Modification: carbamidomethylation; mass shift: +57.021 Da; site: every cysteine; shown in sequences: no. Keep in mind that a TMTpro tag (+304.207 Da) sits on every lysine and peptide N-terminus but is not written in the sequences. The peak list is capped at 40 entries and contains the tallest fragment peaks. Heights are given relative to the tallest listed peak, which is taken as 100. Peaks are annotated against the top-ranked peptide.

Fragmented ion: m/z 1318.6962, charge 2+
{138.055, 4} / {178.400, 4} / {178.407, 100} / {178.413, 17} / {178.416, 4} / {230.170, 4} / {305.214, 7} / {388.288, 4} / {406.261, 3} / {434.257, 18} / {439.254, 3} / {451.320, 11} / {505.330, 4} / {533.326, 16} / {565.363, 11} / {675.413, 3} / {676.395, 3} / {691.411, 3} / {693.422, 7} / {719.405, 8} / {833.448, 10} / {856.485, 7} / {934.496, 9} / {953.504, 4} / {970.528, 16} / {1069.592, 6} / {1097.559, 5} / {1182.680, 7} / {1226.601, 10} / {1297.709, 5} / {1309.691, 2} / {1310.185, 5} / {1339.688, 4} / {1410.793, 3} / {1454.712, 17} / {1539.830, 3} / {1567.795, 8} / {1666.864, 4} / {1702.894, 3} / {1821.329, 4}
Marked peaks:
451.320 → y1
565.363 → y2
693.422 → y3
856.485 → y4
970.528 → y5
1069.592 → y6
1182.680 → y7
1297.709 → y8
1410.793 → y9
1539.830 → y10
1702.894 → y11
434.257 → b1
533.326 → b2
719.405 → b3
833.448 → b4
934.496 → b5
1097.559 → b6
1226.601 → b7
1339.688 → b8
1454.712 → b9
1567.795 → b10
1666.864 → b11
675.413 → y3-H2O
676.395 → y3-NH3
953.504 → y5-NH3
406.261 → a1
505.330 → a2
691.411 → a3
1309.691 → parent-H2O^2
1310.185 → parent-NH3^2
305.214 → tag ion
Candidate sequences:
#1 EVWNTYELDLVNYQNK, probability 99%
Formula: C108[13C]14H184N24[15N]4O36; Precursor error: -0.0 ppm; Share of listed intensity explained: 61%; Backbone bonds with an ion: 15 of 15; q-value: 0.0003; Source protein: Cytoplasmic dynein 1 heavy chain 1 (DYNC1H1, Q14204); Species: Homo sapiens; Observed mass: 2635.378 Da; Stretches of unproven order: none

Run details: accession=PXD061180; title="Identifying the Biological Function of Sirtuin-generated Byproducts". Taxon: Homo sapiens. Recorded for this sample: strain: HCT116; material: cell lysate; extract: soluble fraction after 48-58 °C heat gradient; multiplexed treatments: water control, O-acetyl-ADP-ribose, ADP-ribose, nicotinamide, NAD, AMP (1 mM each). The enzyme used for digestion was trypsin. Precursors were fragmented using HCD; instrument: Orbitrap Fusion Lumos.